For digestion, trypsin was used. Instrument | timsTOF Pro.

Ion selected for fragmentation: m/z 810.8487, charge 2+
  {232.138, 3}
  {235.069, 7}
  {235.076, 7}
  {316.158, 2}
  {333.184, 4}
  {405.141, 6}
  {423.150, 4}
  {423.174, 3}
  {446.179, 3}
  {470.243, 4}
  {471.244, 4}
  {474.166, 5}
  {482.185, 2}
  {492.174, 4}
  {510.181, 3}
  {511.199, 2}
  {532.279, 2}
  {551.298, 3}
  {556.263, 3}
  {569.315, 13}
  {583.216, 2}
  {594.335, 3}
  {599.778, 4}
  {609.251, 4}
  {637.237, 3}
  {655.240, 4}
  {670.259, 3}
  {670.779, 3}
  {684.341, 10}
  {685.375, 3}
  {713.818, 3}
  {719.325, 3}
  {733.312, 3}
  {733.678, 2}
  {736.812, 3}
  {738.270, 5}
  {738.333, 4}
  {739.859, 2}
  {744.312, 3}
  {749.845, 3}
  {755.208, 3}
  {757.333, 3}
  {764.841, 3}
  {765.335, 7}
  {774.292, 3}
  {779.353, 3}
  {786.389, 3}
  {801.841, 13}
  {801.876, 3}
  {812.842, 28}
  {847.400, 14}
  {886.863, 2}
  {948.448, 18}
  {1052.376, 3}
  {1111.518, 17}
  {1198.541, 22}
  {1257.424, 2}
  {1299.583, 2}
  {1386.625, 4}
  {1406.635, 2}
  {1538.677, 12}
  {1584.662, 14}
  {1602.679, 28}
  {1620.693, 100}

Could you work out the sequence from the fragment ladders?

The precursor at m/z 810.8487, charge 2+, has a neutral mass of 1619.683 Da.

We read the y series from the C-terminus, starting from water plus a proton (19.018):
y2 232.138: +213.120 = a gap consistent with G + R, or N + V
y3 333.184: +101.046 = T
y4 470.243: +137.059 = H
y5 569.315: +99.072 = V
y6 684.341: +115.026 = D
y7 847.400: +163.059 = Y
y8 948.448: +101.048 = T
y9 1111.518: +163.070 = Y
y10 1198.541: +87.023 = S
y11 1299.583: +101.042 = T
y12 1386.625: +87.042 = S
Delta mass, final y ion to intact peptide (MH+): 234.07 = a gap consistent with M(+15.99) + S

b series, read from the N-terminus, starting from a proton (1.007):
b2 235.076: +234.069 = a gap consistent with M(+15.99) + S
b4 423.150: +188.074 = a gap consistent with G + M, or S + T
b5 510.181: +87.031 = S
b7 774.292: +264.111 = a gap consistent with T + Y
b9 1052.376: +278.084 = a gap consistent with D + Y, or M + M(+15.99)

Combined: [gap 234.069]STSYTYDVHT[gap 213.120]. These steps give only the mass of each gap.

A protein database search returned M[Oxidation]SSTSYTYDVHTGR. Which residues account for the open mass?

Gap 234.069 -> M[Oxidation]S (234.067)
Gap 213.120 -> GR (213.123)
The peptide's calculated mass is 1619.689 Da.

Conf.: 99%
Labelled peaks: y2 (232.14), b2 (235.08), y3-NH3 (316.16), y3 (333.18), b4-H2O (405.14), b4 (423.15), y4 (470.24), a5 (482.19), b5-H2O (492.17), b5 (510.18), y5-H2O (551.30), y9++ (556.26), y5 (569.32), y10++ (599.78), b6-CH4SO (609.25), b6-H2O (655.24), y6 (684.34), b7 (774.29), precursor-H2O++ (801.84), y7 (847.40), y8 (948.45), b9 (1052.38), y9 (1111.52), y10 (1198.54), y11 (1299.58), y12 (1386.63), precursor (1620.69)